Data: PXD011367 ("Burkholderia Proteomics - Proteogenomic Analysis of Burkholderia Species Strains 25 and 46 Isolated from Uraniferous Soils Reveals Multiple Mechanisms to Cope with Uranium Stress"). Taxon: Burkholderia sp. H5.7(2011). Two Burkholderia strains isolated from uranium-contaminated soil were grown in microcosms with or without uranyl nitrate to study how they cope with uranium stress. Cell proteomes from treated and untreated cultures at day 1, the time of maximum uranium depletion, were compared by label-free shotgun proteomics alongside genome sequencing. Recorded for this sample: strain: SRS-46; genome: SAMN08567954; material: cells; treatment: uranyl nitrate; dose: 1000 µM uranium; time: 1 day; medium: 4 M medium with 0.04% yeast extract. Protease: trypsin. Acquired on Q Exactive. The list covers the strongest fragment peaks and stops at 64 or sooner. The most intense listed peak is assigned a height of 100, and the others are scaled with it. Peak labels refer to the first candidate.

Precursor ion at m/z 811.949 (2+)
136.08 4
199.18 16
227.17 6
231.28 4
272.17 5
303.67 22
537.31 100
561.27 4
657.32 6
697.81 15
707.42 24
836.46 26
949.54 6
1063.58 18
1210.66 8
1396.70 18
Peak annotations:
  199.18 a2
  227.17 b2
  272.17 y2
  537.31 y5
  657.32 b6-17
  707.42 y7
  836.46 y8
  949.54 y9
  1063.58 y10
  1210.66 y11
  1396.70 y13
Sequence: LLGEFNLEGIPPAPR
How sure: 99%
Explained intensity: 83%
Bonds covered: 8 of 14
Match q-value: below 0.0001
Precursor neutral mass: 1621.883 Da
Residues whose order the peaks leave open: G3-E4, G9-I10, P11-A13, P14-R15